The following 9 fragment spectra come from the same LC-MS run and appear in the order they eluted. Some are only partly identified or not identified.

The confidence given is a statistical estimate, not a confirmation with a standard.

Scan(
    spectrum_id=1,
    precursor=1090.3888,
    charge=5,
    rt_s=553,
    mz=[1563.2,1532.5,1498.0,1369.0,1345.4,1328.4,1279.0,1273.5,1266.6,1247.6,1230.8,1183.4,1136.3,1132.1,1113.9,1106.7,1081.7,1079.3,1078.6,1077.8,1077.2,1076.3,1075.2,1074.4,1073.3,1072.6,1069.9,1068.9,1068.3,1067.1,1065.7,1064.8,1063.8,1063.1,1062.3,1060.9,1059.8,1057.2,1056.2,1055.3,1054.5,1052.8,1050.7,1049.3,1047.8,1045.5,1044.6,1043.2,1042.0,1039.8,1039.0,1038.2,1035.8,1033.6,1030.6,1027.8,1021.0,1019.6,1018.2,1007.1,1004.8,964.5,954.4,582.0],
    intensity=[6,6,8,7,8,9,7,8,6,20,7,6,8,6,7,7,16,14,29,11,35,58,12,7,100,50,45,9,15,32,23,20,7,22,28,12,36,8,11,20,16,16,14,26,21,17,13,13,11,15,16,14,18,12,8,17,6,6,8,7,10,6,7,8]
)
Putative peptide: not identified

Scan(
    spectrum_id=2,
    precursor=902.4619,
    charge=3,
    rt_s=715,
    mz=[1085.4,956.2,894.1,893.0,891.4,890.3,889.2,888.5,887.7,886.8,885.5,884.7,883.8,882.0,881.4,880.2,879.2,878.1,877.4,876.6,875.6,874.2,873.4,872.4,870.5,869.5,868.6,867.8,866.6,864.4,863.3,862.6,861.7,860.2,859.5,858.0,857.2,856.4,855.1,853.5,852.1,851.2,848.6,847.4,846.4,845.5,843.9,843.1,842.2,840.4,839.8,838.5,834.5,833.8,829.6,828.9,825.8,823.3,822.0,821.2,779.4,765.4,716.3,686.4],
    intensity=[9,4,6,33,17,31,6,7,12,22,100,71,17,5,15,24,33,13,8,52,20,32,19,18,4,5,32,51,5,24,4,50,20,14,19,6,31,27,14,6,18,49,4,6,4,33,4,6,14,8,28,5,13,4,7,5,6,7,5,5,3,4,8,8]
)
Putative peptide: no confident match

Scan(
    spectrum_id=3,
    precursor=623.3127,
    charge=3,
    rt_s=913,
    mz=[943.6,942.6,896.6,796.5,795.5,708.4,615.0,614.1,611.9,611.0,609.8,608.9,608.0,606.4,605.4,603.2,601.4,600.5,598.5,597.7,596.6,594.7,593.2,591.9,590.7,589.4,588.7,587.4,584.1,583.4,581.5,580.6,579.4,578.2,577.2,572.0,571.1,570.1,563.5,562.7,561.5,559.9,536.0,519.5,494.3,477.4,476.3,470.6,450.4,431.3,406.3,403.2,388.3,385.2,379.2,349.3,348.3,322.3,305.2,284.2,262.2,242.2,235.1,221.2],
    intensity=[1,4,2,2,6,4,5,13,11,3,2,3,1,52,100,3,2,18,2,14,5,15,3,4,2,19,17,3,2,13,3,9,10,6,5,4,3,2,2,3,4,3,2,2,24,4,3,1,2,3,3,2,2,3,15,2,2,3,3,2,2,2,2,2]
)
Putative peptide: none found

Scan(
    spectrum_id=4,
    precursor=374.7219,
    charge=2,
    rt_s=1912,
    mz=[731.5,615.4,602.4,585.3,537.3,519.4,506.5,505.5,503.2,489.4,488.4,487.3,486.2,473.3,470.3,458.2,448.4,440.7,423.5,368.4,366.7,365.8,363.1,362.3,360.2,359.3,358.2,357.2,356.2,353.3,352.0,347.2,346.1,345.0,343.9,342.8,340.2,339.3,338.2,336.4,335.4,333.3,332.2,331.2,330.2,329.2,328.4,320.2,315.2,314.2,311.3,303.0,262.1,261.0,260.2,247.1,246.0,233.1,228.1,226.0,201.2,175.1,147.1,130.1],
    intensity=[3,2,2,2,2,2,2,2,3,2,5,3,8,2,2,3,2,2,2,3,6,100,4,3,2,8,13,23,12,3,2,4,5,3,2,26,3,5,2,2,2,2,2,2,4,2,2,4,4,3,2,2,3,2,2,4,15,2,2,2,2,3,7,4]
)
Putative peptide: unassigned

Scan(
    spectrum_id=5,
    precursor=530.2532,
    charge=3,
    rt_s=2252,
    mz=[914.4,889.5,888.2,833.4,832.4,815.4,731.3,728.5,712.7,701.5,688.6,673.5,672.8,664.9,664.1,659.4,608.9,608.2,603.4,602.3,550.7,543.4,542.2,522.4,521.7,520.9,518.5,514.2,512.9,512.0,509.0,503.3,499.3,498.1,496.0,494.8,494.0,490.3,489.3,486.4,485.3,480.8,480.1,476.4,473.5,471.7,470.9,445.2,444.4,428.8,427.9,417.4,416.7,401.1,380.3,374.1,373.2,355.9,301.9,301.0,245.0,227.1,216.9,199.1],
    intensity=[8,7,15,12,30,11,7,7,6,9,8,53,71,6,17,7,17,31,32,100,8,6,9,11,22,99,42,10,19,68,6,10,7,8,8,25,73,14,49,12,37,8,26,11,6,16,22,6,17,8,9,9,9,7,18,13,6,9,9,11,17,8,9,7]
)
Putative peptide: unidentified

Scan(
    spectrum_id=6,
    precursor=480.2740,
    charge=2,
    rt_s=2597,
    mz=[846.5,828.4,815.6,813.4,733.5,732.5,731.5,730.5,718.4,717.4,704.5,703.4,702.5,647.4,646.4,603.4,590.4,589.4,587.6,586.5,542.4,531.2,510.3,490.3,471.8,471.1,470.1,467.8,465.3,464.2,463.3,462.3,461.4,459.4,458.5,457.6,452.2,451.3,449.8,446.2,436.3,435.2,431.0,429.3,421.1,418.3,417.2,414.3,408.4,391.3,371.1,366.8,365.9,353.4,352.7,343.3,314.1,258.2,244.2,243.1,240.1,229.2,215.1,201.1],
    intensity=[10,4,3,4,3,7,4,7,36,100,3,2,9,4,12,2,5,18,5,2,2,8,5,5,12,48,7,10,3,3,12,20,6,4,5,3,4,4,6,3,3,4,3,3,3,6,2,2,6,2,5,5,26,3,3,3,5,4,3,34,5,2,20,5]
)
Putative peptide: LEADISAIK
Estimated probability: 90%
Theoretical neutral mass: 958.5335 Da
Protein: Pilin protein (CD630_23050, Q185H8)
Residues the ladder does not order: S6-I8
Peak assignments: y4 418.3, y5 531.2, y6 646.4, y7 717.4, y8 846.5, b2 243.1, b4 429.3, b5 542.4, b8 813.4, y8-H2O 828.4, a2 215.1, precursor-H2O²⁺ 471.1, y6 M+1 647.4, y7 M+1 718.4

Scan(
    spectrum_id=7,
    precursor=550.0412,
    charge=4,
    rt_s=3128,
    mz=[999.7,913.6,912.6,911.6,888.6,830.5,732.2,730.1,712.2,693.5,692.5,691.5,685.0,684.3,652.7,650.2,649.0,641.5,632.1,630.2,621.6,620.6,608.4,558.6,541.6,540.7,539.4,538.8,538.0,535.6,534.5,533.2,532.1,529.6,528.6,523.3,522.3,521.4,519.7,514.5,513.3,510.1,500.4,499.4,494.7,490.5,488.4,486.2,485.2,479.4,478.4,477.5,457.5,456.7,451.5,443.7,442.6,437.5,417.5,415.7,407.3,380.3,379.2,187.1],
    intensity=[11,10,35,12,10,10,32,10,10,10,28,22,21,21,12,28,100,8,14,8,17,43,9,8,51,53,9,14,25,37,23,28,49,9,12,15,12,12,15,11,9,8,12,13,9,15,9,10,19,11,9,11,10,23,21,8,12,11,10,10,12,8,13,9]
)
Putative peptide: no reliable match

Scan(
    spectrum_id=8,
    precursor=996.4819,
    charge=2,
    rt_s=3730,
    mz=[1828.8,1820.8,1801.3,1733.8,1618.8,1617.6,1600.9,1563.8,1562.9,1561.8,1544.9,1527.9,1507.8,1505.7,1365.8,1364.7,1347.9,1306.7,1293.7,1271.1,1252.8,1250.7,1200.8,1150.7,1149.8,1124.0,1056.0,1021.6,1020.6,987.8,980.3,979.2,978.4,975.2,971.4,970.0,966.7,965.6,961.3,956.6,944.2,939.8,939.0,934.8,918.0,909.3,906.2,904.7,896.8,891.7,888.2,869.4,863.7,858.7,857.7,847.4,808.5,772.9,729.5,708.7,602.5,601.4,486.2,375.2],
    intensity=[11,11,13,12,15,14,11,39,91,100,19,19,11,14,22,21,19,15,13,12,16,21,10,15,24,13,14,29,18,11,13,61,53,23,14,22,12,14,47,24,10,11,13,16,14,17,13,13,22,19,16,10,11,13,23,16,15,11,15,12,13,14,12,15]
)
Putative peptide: no confident match

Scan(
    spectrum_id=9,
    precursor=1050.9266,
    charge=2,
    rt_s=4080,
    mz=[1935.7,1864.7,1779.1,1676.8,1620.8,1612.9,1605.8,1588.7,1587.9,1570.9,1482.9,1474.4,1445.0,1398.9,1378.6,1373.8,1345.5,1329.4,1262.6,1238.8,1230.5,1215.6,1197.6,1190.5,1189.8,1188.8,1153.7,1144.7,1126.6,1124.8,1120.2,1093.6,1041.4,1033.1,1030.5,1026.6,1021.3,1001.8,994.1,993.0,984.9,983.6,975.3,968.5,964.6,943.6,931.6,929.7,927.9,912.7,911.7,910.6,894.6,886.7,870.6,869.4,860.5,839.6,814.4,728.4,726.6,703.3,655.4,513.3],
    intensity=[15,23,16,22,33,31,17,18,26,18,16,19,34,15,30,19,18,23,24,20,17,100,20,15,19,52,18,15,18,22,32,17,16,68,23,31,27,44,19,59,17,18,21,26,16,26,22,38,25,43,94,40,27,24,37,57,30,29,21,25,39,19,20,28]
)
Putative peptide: GGFYANLYNSQFEEDEAM(ox)
Estimated probability: 25%
Peak assignments: y11 1378.6, y13 1605.8, y14 1676.8, b14 1620.8, b16 1864.7, b17 1935.7, y13-NH3 1588.7, b8-NH3 869.4, b9-NH3 983.6, b12-NH3 1345.5, b8 or y7 886.7, b11-H2O or y10-H2O 1197.6, y10 or b11 1215.6

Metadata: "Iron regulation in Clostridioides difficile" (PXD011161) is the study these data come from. The sample material stems from Clostridioides difficile 050-P50-2011. The study examines how Clostridioides difficile adapts to iron limitation and what role the ferric uptake regulator Fur plays, using transcriptomics, proteomics and metabolomics. Wild type and a fur mutant were grown in minimal medium with low (0.2 µM) or high (15 µM) iron and harvested in exponential phase. Conditions of this sample: material: cells (cytoplasmic proteome); genotype: wild type; treatment: high iron; dose: 15 µM iron; time: exponential growth phase; medium: Clostridium difficile minimal medium (CDMM). Digest: trypsin. Data were collected with CID fragmentation on LTQ Orbitrap Elite. MS2 resolution: low (0.5 m/z tolerance).